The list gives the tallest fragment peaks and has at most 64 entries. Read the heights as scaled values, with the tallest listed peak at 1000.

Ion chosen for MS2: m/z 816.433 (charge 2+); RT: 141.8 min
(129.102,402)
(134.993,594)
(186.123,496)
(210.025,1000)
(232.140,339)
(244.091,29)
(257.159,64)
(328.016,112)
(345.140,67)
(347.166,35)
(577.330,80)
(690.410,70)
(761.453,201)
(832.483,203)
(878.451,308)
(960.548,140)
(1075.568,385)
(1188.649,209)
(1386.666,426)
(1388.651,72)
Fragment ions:
internal DGA 244.091
internal TDGA 345.140
y5+ 577.330
y6+ 690.410
y7+ 761.453
y8+ 832.483
y9+ 960.548
y10+ 1075.568
y11+ 1188.649
Sequences that fit: {"VTDGALDQAALTTISR": "very likely, 90%"}
Molecular formula: C68H118N20O26; Bond coverage: 7 of 15; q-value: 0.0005; Species: Pseudomonas putida; Precursor neutral mass: 1630.851 Da

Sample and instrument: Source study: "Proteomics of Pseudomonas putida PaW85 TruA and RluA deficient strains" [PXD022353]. In terms of species, the sample is from Pseudomonas putida KT2440. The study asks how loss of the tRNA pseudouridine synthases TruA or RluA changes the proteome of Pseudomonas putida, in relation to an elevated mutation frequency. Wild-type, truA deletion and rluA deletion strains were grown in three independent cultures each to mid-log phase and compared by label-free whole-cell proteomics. Enzyme: trypsin. Instrument of acquisition: LTQ Orbitrap XL.